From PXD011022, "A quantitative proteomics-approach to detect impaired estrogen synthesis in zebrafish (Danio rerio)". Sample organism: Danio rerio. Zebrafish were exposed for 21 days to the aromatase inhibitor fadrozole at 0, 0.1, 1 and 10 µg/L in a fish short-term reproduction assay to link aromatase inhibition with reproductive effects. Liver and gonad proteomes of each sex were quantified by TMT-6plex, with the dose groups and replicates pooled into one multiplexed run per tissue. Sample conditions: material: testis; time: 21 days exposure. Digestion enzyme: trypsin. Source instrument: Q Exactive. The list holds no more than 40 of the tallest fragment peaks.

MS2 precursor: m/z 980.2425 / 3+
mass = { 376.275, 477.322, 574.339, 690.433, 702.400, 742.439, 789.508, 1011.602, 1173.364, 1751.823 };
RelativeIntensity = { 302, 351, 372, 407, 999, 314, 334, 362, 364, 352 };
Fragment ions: 376.275 = y1 +K(tmt), 477.322 = y2 +T, 690.433 = y4 +NV, 789.508 = y5 +V, 574.339 = b4, 702.400 = b5 +Q, 1011.602 = b8 +PLV
Proposed sequence: (tmt)-SSGIQPLVNLLTGTNQALLVNVTK(tmt)
P(correct): 0.90
Modified residues: a TMT 6/10/11-plex tag on the N-terminus and a TMT 6/10/11-plex tag on K24
Chemical formula: C125[13C]8H230N32[15N]2O39
Intensity explained: 75%
Protein's organism: Danio rerio
Precursor neutral mass: 2937.706 Da
Stretches of unproven order: S1-I4, P6-V8, N9-L19, N21-V22